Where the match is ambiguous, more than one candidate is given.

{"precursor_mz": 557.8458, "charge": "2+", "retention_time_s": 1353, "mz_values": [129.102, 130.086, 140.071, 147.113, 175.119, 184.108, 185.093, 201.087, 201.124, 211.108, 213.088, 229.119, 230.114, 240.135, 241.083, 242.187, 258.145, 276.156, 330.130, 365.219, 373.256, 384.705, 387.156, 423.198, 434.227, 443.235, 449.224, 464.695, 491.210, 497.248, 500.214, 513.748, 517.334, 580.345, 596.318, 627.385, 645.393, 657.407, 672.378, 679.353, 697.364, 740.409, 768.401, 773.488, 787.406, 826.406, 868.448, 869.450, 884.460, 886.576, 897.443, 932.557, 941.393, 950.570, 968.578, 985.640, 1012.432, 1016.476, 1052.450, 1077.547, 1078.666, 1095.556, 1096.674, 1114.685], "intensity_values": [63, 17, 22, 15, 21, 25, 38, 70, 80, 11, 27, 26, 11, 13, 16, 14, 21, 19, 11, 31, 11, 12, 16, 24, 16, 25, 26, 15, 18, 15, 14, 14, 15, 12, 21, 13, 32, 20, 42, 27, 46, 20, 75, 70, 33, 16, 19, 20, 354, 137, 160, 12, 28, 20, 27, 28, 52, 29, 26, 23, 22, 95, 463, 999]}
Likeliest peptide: EVIKQLKEK
Match confidence: very likely
Modified residues: none; Calculated mass: 1113.6758 Da; Precursor mass error: +1.2 ppm; Share of listed intensity explained: 43%; Backbone bonds with an ion: 7 of 8; Source protein: Ribosome maturation protein SBDS (SBDS, Q9Y3A5); Taxon: Homo sapiens; Neutral mass: 1113.677 Da; Order taken from the database: L6-K7
Peak assignments:
129.102  y1-H2O
130.086  y1-NH3
147.113  y1
201.124  a2
211.108  b2-H2O
229.119  b2
258.145  y2-H2O
276.156  y2
517.334  y4
580.345  b5-H2O
627.385  y5-H2O
645.393  y5
773.488  y6
886.576  y7
950.570  b8-H2O
968.578  b8
985.640  y8
1114.685  precursor
Further peaks fit a co-eluting peptide: QTPDGNQVVR, 2+, precursor 557.29. Ions: y1 175.119, b2 230.114, y3 373.256, y6 672.378, y7 787.406, y8 884.460

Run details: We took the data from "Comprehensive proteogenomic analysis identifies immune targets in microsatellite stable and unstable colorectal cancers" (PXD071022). Species: Homo sapiens. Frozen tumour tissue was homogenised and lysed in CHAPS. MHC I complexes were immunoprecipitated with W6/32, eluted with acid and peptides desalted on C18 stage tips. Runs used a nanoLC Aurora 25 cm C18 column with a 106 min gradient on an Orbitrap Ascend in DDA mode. Experimental condition: material: primary tumor tissue (colon); clinical group: colorectal adenocarcinoma; extract: HLA class I peptides (W6/32 immunoprecipitation). Protease digestion: not performed. MS used: Orbitrap Ascend.